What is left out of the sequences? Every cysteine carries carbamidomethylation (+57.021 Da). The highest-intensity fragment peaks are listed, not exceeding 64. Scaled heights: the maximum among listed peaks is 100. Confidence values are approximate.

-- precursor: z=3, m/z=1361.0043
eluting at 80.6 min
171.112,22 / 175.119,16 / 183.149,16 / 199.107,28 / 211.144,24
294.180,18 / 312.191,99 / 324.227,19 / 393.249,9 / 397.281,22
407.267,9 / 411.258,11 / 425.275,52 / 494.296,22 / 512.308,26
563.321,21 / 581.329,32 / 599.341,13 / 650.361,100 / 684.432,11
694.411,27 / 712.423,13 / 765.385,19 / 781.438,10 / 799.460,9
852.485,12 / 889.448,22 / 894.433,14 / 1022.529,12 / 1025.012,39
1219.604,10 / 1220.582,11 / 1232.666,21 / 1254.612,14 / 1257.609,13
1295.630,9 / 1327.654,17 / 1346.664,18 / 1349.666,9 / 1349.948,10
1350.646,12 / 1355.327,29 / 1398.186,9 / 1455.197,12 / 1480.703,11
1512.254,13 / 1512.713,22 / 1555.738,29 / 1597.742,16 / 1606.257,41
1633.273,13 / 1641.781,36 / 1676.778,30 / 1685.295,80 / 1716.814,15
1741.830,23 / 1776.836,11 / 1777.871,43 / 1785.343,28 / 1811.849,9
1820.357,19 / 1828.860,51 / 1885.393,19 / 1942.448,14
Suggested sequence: TPLLSSLSATSNNSTVACIDRN[Deamidated]GLQSCPIKEDSFLQR
Certainty: 0.95
Modifications: deamidation on N22
Chemical formula: C170H282N50O62S2
Calculated monoisotopic mass: 4079.9892 Da
Mass error: +0.5 ppm
Share of listed intensity explained: 87%
Protein: Epidermal growth factor receptor (EGFR, P00533)
Position in protein: 1032-1068
Peak identities: a2 171.11, y1 175.12, internal-PL-CO 183.15, b2 199.11, internal-PL 211.14, b3-H2O 294.18, b3 312.19, internal-PLL 324.23, a4 397.28, b4-H2O 407.27, internal-PLLS 411.26, b4 425.28, b5-H2O 494.30, b5 512.31, y4 563.32, b6-H2O 581.33, b6 599.34, y5 650.36, a7 684.43, b7-H2O 694.41, b7 712.42, y6 765.39, b8-H2O 781.44, b8 799.46, b9-H2O 852.49, y15 2+ 889.45, y7 894.43, y8 1022.53, y17 2+ 1025.01, y10 1232.67, y21 2+ 1254.61, y22-NH3 2+ 1295.63, parent-NH3 3+ 1355.33, y24 2+ 1398.19, y25 2+ 1455.20, y27 2+ 1555.74, y28-NH3 2+ 1597.74, y28 2+ 1606.26, y29-NH3 2+ 1633.27, y29 2+ 1641.78, y30-NH3 2+ 1676.78, y30 2+ 1685.30, y31 2+ 1741.83, y32-NH3 2+ 1776.84, y15 1777.87, y32 2+ 1785.34, y33-NH3 2+ 1820.36, y33 2+ 1828.86, y34 2+ 1885.39

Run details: The sample under study is from Homo sapiens. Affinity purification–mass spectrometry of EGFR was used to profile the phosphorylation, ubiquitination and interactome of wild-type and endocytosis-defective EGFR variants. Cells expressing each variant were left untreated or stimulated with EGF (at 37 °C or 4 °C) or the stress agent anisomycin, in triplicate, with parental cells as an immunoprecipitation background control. Conditions of this sample: material: cells; genotype: wild type EGFR; extract: EGFR immunoprecipitate; method: AP-MS, Q Exactive. Proteolysis was carried out with trypsin. Fragmentation = HCD.